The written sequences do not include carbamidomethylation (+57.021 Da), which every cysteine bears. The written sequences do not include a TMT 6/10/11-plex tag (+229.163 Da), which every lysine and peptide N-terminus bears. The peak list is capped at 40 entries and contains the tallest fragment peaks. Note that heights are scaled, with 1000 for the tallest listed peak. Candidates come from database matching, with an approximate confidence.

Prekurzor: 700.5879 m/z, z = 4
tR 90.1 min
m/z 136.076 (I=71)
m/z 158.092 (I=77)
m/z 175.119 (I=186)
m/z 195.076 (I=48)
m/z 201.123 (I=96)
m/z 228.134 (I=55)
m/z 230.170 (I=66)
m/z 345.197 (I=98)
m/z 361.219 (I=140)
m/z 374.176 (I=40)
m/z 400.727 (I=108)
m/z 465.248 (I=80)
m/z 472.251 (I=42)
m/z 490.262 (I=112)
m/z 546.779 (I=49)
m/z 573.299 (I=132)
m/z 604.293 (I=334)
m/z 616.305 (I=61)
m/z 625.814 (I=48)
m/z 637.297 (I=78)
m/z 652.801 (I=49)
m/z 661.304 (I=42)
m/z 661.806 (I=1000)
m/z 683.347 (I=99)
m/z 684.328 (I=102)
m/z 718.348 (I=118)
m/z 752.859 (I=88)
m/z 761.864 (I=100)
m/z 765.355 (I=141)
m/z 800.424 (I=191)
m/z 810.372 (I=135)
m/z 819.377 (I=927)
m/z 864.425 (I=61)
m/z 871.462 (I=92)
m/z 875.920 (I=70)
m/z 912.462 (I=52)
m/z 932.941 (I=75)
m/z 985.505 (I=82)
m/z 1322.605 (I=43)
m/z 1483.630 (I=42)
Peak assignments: Y immonium (136.076), y1-NH3 (158.092), y1 (175.119), int(LS) (201.123), int(LN) (228.134), whole tag (230.170), b1 (345.197), y3 (361.219), y6-H2O(2+) (374.176), b5(2+) (400.727), b6(2+) (465.248), y4-H2O (472.251), y4 (490.262), b7(2+) (546.779), y5-CH4SO (573.299), b8(2+) (604.293), y5 (637.297), b9-H2O(2+) (652.801), b9(2+) (661.806), b10(2+) (718.348), b11-H2O(2+) (752.859), b11(2+) (761.864), y6 (765.355), y7-CH4SO (800.424), b12-H2O(2+) (810.372), b12(2+) (819.377), y7 (864.425), y8-CH4SO (871.462), b13(2+) (875.920), b6-NH3 (912.462), b14(2+) (932.941), y9-CH4SO (985.505), b9 (1322.605)
Top hit: DALRDEYDDLSDLNAVQM(+15.99)ESVR 99%
Theoretical neutral mass: 2798.3232 Da
Precursor mass error: -0.2 ppm
Matched intensity: 92%
Cleavages seen: 17 of 21
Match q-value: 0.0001
Protein: Membrane-associated progesterone receptor component 2 (PGRMC2, O15173)
Protein positions: 163-184
Precursor neutral mass: 2798.322 Da
Order not shown by the fragments: A2-D5, S20-V21

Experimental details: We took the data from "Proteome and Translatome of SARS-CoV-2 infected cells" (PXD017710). The analysed material came from Homo sapiens. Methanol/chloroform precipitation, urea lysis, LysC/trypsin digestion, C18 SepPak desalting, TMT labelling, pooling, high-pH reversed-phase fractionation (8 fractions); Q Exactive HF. The sample: run type: fraction series; material: cells; fraction: 1. Enzyme used for proteolysis: trypsin. Note that the data were acquired on Q Exactive HF with HCD fragmentation.